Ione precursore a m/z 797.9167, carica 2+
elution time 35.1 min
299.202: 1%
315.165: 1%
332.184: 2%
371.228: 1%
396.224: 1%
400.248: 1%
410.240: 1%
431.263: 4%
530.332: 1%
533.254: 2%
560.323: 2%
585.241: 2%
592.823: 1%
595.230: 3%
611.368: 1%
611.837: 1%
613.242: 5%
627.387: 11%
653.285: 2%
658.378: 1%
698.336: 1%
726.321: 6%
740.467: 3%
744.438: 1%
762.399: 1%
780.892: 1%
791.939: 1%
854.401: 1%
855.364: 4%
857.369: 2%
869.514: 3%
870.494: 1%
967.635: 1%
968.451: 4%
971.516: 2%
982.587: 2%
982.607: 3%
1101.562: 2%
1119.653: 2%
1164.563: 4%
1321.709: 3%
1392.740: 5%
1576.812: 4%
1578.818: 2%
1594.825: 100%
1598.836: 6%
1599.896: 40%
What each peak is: 431.263 y4, 530.332 y5, 627.387 y6, 740.467 y7, 869.514 y8, 982.587 y9, 1119.653 y10, 560.323 y10^2, 1321.709 y12, 1392.740 y13, 762.399 y14^2, 613.242 b6, 726.321 b7, 855.364 b8, 968.451 b9, 533.254 b10^2, 1164.563 b11, 315.165 y3-NH3, 595.230 b6-H2O, 585.241 a6, 1594.825 precursor, 410.240 internal-PVVN
Top candidate: AMADSHLELPVVNAK
Confidence in the match: secure
Modifications: none
Calculated monoisotopic mass: 1593.8185 Da
Matched intensity: 68%
Bond coverage: 10 of 14
Source protein: beta-N-acetylhexosaminidase (CCNA_02085, A0A0H3C9G9)
Organism: Caulobacter vibrioides
Neutral mass: 1593.819 Da

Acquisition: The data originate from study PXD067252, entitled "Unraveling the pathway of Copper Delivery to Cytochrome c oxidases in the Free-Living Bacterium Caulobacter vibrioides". Species sampled: Caulobacter vibrioides NA1000. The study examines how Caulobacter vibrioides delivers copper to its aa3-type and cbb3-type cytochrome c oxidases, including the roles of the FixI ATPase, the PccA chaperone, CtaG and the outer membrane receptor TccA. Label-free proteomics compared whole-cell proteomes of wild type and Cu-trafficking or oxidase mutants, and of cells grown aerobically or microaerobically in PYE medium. Recorded for this sample: strain: NA1000; material: whole cells. The protein sample was treated with trypsin for digestion. Instrument: timsTOF Pro.